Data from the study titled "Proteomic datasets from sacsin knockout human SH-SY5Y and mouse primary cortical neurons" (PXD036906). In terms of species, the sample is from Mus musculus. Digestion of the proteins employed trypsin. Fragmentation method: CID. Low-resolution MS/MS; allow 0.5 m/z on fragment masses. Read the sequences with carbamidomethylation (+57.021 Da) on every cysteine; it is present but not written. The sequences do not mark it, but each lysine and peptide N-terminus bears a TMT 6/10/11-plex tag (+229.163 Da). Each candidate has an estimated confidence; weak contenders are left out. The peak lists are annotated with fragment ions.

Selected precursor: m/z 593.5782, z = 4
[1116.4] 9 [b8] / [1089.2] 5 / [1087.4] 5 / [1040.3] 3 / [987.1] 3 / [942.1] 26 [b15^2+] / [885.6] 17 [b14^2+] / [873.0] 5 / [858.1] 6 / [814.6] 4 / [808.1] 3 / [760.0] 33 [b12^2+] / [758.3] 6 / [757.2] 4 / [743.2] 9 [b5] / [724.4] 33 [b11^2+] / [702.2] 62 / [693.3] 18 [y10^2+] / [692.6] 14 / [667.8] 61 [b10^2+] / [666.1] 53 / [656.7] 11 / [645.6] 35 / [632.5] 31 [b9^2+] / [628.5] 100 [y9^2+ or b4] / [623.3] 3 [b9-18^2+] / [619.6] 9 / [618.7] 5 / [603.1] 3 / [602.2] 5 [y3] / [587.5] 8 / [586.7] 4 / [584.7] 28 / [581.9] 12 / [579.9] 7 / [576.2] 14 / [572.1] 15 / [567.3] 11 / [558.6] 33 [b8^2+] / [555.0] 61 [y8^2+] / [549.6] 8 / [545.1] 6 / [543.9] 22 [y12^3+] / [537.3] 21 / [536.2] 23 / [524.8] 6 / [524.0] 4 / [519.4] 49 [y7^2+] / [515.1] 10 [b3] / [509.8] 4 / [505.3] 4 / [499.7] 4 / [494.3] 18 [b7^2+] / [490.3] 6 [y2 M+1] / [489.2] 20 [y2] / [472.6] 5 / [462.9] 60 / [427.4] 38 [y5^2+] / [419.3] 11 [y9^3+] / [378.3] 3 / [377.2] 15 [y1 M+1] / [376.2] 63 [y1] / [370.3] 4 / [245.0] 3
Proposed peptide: DGLLDDEEFALANHLIK
Posterior probability: 0.99
Monoisotopic mass: 2370.2837 Da
Bond coverage: 11 of 16
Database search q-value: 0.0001
Protein: EH domain-containing protein 1 (Ehd1, Q9WVK4)
Residues: 493-509
Species: Mus musculus
Neutral mass: 2370.284 Da